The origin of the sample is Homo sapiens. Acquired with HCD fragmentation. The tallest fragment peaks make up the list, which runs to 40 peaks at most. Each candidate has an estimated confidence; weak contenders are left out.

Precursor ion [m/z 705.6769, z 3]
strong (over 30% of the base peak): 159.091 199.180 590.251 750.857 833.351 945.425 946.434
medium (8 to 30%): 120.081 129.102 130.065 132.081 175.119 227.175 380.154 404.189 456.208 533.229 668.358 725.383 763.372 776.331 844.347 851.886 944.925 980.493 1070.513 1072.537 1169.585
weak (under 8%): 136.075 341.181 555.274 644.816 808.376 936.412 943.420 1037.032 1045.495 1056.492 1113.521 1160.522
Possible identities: {"LLWSDPDKDVLGWGENDR": "confident"}
Mods: none; Molecular formula: C94H139N25O31; Theoretical neutral mass: 2114.0069 Da; Precursor mass error: +0.9 ppm; Matched intensity: 82%; Protein match: Serine/threonine-protein phosphatase PP1-gamma catalytic subunit (PPP1CC, P36873); Order not fixed by the main ion series: P6-D7, N16-D17
Annotation: 159.09 [immonium W], 175.12 [y1], 199.18 [a2], 227.18 [b2], 341.18 [internal PDK], 380.15 [y6-NH3²⁺], 404.19 [y3], 456.21 [internal DPDK], 533.23 [y4], 555.27 [internal PDKDV], 590.25 [y5], 644.82 [y11²⁺], 668.36 [internal PDKDVL], 750.86 [y13²⁺], 776.33 [y6], 808.38 [y14²⁺], 833.35 [y7], 851.89 [y15²⁺], 936.41 [y16-NH3²⁺], 944.93 [y16²⁺], 945.43 [y16²⁺ M+1], 946.43 [y8], 1045.50 [y9], 1070.51 [b9], 1160.52 [y10], 1169.59 [b10]